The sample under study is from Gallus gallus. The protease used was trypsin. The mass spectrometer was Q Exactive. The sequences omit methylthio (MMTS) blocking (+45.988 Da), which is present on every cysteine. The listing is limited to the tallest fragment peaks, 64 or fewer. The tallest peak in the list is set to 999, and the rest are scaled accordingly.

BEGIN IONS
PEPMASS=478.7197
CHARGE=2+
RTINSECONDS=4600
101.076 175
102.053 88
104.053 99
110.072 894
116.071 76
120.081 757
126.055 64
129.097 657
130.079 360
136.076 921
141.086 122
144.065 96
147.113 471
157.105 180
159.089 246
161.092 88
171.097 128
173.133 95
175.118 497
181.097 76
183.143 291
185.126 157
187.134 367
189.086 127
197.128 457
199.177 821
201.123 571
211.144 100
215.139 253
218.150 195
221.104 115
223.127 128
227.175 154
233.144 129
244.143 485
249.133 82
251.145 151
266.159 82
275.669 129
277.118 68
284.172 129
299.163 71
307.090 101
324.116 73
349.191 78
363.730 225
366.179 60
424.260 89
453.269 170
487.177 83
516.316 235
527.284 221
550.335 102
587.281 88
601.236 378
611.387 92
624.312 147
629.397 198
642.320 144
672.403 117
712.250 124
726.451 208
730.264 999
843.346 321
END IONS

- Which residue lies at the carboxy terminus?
  It is arginine (R).

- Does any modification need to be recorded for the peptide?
  Nope.

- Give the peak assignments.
  y5 (730.264), Y immonium (136.076), a2 (199.177), y1 (175.118), y6 (843.346), b2 (227.175), y5-H2O (712.250), y2-NH3 (307.090), y3 (487.177), y2 (324.116)

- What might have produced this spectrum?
  #1 LLENYCR - high

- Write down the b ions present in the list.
  b2.

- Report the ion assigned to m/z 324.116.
  Identity of m/z 324.116: y2 - the last 2 residues (CR), charge 1+.

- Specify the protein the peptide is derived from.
  Prothrombin (F2, A0A8V0ZY87), residues 288 to 294 (not unique: other genes encoding it, 1).

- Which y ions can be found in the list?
  y1, y2, y3, y5 and y6.